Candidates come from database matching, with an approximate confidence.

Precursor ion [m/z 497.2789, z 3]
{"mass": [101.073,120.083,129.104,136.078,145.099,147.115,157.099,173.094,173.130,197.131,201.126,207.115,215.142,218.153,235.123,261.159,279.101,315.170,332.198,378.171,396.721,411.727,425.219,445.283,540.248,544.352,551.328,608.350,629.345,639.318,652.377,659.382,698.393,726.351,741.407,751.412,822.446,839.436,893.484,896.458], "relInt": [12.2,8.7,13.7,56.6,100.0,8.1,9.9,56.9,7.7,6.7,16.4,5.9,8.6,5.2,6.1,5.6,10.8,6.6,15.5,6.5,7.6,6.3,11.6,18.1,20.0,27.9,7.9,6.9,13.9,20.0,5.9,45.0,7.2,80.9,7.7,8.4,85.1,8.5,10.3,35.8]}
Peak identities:
147.115	y1
261.159	y2
608.350	y5
396.721	y7^2
315.170	b3
698.393	b7
129.104	y1-H2O
120.083	immonium F
Assignment: KGEVLGNPSFTVNK
Match probability: 0.90
Modifications: none
Elemental formula: C66H108N18O21
Monoisotopic mass: 1488.7936 Da
Backbone bonds with an ion: 5 of 13
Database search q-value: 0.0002
Protein match: DNA topoisomerase (RAK27_06545, A0AAW9JPC2)
Protein positions: 442-455
Species: Carnobacterium maltaromaticum
Measured neutral mass: 1488.815 Da
Further peaks fit a co-eluting peptide: VGISVDYSR, 2+, precursor 498.27. Ions: b2 157.099, y3 425.219, y4 540.248, y5 639.318, y6 726.351, y7 839.436, y8 896.458

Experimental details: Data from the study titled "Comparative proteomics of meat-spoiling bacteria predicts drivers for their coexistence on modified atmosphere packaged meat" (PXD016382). The sample: material: bacterial cells; medium: meat simulation medium; time: exponential growth phase. Protease for the digest: trypsin. Acquisition details: instrument Q Exactive HF-X, fragmentation HCD.